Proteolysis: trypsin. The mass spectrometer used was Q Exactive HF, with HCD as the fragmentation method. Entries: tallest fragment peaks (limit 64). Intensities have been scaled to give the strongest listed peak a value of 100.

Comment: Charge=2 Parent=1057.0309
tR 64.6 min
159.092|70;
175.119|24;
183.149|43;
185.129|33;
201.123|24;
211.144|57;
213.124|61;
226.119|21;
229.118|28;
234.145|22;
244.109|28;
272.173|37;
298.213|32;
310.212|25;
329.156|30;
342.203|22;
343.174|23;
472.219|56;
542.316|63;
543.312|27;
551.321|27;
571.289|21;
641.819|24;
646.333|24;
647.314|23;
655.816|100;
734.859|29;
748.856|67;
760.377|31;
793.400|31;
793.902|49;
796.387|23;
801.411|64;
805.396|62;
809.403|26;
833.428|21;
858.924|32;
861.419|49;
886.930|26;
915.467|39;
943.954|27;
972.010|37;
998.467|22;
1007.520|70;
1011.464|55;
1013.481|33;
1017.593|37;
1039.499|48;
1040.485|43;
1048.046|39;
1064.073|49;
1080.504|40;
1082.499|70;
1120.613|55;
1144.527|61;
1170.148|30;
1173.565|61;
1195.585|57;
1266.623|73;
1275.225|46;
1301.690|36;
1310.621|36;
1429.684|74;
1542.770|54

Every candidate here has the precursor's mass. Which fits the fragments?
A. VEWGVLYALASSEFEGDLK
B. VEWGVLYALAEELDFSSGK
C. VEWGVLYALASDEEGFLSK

C, that is, VEWGVLYALASDEEGFLSK.

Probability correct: 99%
Assigned peaks: 159.092 is immonium W | 201.123 is a2 | 229.118 is b2 | 234.145 is y2 | 343.174 is int(WGV) | 472.219 is b4 | 551.321 is y5 | 571.289 is b5 | 809.403 is y7 | 1011.464 is y9 | 1082.499 is y10 | 1195.585 is y11 | 1266.623 is y12 | 1429.684 is y13 | 1542.770 is y14